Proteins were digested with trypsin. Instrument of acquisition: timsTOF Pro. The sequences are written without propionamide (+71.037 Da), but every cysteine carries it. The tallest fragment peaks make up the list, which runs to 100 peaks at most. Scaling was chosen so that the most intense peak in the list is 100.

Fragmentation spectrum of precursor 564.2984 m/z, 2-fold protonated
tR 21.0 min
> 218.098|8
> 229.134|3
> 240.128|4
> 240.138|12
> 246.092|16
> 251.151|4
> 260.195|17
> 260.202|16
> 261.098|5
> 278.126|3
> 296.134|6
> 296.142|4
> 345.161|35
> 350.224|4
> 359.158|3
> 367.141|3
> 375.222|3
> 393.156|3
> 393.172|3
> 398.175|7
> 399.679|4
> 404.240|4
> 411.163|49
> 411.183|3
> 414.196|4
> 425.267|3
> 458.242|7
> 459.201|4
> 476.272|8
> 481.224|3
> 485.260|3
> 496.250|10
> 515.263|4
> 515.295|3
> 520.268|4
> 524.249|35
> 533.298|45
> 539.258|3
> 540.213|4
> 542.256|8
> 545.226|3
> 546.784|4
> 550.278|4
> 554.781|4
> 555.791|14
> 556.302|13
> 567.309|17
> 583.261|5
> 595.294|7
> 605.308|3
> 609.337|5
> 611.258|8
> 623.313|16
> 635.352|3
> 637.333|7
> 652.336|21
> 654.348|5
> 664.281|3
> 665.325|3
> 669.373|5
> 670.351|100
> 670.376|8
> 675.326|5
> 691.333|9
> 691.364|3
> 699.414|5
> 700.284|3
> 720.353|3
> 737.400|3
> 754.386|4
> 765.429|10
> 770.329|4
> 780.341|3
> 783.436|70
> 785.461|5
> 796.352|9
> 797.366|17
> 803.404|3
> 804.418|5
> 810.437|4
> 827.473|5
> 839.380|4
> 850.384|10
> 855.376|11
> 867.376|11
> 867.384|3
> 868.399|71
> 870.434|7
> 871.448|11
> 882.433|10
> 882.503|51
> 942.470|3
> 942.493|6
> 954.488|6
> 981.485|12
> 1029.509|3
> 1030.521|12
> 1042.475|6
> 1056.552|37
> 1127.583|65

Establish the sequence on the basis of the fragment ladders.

A precursor at m/z 564.2984 with charge 2+ means a neutral mass of 1126.582 Da.

Start at 19.018 (water plus a proton) and follow the y series from the C-terminus:
y2 260.195: +241.177 = a gap (could be K + L/I, in either order)
y3 375.222: +115.027 = D
y4 476.272: +101.050 = T
y5 533.298: +57.026 = G
y6 670.351: +137.053 = H
y7 783.436: +113.085 = L/I
y8 882.503: +99.067 = V
y9 1056.552: +174.049 = C(+71.04)
MH+ - last y ion: 71.04 = A

The b series is read from the N-terminus and starts from a proton (1.007):
b2 246.092: +245.085 = a gap (could be A + C(+71.04), or M + N, in either order)
b3 345.161: +99.069 = V
b4 458.242: +113.081 = L/I
b5 595.294: +137.052 = H
b ion 868.399: +273.105 = a gap (could be C(+71.04) + V, or S + W, in either order)
b ion 981.485: +113.086 = L/I
From the last b ion to the whole peptide (MH+, less water): 128.09 = K

It matches ACVIHGTDLK, which is 1126.580 Da by calculation. These steps cannot tell L from I.

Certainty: 99%
What each peak is:
* 218.098 = a2
* 246.092 = b2
* 251.151 = int IH
* 260.195 = y2
* 278.126 = int HGT-18
* 296.134 = int HGT
* 345.161 = b3
* 375.222 = y3
* 411.163 = int HGTD
* 458.242 = b4
* 476.272 = y4
* 520.268 = y9-17(2+)
* 533.298 = y5
* 555.791 = precursor-17(2+)
* 567.309 = a5
* 595.294 = b5
* 670.351 = y6
* 765.429 = y7-18
* 783.436 = y7
* 850.384 = b8-18
* 868.399 = b8
* 882.503 = y8
* 981.485 = b9
* 1056.552 = y9
* 1127.583 = precursor